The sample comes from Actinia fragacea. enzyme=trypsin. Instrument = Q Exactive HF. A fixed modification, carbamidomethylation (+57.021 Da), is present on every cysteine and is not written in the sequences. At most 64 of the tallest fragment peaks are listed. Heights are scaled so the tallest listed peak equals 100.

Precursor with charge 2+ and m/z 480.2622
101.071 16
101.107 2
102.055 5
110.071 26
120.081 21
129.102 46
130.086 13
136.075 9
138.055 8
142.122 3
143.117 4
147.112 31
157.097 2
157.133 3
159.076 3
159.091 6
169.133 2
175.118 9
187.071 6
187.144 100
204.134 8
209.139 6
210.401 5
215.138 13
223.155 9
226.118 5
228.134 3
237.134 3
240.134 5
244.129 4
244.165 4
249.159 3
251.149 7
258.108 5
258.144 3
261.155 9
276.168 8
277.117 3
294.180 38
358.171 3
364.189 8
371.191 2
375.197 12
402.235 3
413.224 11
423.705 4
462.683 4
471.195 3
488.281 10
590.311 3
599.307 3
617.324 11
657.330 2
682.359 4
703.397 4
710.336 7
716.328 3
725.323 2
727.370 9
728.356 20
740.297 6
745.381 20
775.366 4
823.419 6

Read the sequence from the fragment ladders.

Precursor m/z 480.2622 at 2+ works out to 958.510 Da neutral mass.

The y ladder begins at 19.018 (water plus a proton) and is read from the C-terminus:
y1 147.112: +128.094 = K
y2 261.155: +114.043 = N
y3 375.197: +114.042 = N
y4 488.281: +113.084 = L/I
y5 617.324: +129.043 = E
y6 745.381: +128.057 = Q
Step from the final y ion to the whole peptide (MH+): 214.14 = tentatively L/I + T, order unknown

Reading, N- to C-terminus: <214.14>QELNNK (unresolved stretches are given as masses). Each L may be isoleucine.

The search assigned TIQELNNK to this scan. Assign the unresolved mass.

214.14 Da is TI, whose residues add up to 214.132.
Total: 958.508 Da calculated, 958.510 Da from the precursor.

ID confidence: 0.99
Peak labels: 147.112 (y1); 261.155 (y2); 375.197 (y3); 488.281 (y4); 617.324 (y5); 745.381 (y6); 215.138 (b2); 129.102 (y1-18); 130.086 (y1-17); 244.129 (y2-17); 358.171 (y3-17); 727.370 (y6-18); 728.356 (y6-17); 364.189 (y6-18^2); 187.144 (a2); 228.134 (LN internal); 258.108 (QE internal); 371.191 (IQE internal); 101.071 (immonium Q); 101.107 (immonium K); 102.055 (immonium E)